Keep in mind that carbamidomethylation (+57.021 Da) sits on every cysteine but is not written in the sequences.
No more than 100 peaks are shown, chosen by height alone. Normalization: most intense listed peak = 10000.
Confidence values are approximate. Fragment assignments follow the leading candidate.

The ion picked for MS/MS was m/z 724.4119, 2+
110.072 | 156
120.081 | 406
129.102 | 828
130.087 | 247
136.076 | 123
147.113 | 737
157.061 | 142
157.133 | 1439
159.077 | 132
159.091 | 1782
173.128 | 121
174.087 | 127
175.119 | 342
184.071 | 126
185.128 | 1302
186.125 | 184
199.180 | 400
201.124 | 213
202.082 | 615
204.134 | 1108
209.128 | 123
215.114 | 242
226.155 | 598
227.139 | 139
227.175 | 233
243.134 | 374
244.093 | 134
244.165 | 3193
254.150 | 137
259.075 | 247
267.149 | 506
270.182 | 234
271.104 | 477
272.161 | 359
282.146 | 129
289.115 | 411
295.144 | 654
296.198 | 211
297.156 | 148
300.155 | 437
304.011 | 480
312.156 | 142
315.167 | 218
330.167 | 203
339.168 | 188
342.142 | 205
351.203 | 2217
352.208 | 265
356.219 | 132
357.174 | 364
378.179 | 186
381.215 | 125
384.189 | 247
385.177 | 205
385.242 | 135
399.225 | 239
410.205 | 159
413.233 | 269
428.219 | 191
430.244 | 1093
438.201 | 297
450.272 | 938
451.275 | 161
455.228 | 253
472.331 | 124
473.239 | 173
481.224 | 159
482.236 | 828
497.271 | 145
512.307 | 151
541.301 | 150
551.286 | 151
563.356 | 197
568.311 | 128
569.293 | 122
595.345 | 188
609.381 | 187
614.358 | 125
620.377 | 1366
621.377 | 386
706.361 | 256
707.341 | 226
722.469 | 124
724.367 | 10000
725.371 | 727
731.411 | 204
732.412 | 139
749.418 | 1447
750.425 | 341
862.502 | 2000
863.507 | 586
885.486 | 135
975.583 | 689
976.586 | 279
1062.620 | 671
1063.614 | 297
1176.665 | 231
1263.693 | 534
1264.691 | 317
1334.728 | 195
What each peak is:
imm F	120.08
y1-H2O	129.10
y1-NH3	130.09
y1	147.11
a2	157.13
int(AS)	159.08
int(SL-CO)	173.13
int(SN-CO)	174.09
int(SN-H2O)	184.07
b2	185.13
y2-H2O	186.13
int(LL-CO)	199.18
int(SL)	201.12
int(SN)	202.08
y2	204.13
int(LL)	227.18
int(LE)	243.13
a3	244.17
b3-H2O	254.15
int(GLV)	270.18
int(SNS-H2O)	271.10
b3	272.16
int(LEG-H2O)	282.15
int(SNS)	289.12
int(NSL-H2O)	297.16
int(LEG)	300.16
int(NSL)	315.17
y3	351.20
y3 isotope	352.21
int(LLE)	356.22
int(EGLV)	399.23
y4	450.27
y4 isotope	451.28
b5-H2O	455.23
b5	473.24
y5	563.36
b6-H2O	568.31
b6-NH3	569.29
y6	620.38
y6 isotope	621.38
y7-H2O	731.41
y7-H2O isotope	732.41
y7	749.42
y7 isotope	750.43
y8	862.50
y8 isotope	863.51
y9	975.58
y9 isotope	976.59
y10	1062.62
y10 isotope	1063.61
y11	1176.67
y12	1263.69
y12 isotope	1264.69
y13	1334.73
Assignment: LASNSLLEGLVFGK (99%)
Mods: none; Mass error: +0.7 ppm; Protein match: L-aspartate oxidase (nadB, A0AAI8MNY0); Position in protein: 367-380; Observed mass: 1446.809 Da

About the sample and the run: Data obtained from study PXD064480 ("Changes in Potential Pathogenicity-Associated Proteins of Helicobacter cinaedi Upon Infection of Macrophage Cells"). Taxon: Helicobacter cinaedi CCUG 18818 = ATCC BAA-847. The sample: strain: ATCC BAA-847. Digestion was done with trypsin. The instrument used was Q Exactive HF.